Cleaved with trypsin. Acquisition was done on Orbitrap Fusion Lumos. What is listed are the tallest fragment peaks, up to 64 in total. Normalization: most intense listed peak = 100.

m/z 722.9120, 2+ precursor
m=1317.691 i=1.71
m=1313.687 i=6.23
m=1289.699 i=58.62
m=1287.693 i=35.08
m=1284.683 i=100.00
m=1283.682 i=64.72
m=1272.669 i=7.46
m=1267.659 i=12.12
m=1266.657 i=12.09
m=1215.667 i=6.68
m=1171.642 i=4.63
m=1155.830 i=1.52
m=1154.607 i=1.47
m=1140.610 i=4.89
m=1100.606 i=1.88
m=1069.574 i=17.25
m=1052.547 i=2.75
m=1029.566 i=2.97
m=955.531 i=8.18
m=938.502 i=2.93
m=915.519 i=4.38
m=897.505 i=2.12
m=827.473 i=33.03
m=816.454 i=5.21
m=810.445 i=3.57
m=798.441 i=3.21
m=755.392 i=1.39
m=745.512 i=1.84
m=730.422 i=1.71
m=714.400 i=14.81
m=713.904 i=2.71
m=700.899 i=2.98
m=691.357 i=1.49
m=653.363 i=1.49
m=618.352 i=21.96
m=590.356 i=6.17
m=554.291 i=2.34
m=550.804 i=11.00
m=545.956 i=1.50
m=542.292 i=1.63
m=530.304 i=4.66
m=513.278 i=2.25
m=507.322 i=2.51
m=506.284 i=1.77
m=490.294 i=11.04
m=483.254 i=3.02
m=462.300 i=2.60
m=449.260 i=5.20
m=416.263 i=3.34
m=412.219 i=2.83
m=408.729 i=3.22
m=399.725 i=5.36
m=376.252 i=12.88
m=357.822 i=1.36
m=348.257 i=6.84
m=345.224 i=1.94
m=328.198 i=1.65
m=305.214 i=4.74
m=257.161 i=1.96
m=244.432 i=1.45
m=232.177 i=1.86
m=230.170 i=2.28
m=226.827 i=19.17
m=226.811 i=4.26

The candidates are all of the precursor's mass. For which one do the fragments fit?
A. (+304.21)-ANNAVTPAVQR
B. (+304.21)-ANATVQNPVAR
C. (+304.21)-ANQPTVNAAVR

Chosen: C ((+304.21)-ANQPTVNAAVR). Compare the matched b and y ions: 4 for A, 6 for B and 15 for C.

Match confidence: 99%
Fragment annotation:
  345.224 y3
  416.263 y4
  530.304 y5
  730.422 y7
  827.473 y8
  955.531 y9
  1069.574 y10
  376.252 b1
  490.294 b2
  618.352 b3
  816.454 b5
  915.519 b6
  1029.566 b7
  1100.606 b8
  1171.642 b9
  257.161 y2-NH3
  328.198 y3-NH3
  513.278 y5-NH3
  810.445 y8-NH3
  938.502 y9-NH3
  1052.547 y10-NH3
  798.441 b5-H2O
  897.505 b6-H2O
  1154.607 b9-NH3
  348.257 a1
  462.300 a2
  590.356 a3
  713.904 precursor-H2O++
  714.400 precursor-NH3++
  412.219 int(PTVN)
  483.254 int(PTVNA)
  554.291 int(PTVNAA)
  305.214 cleaved tag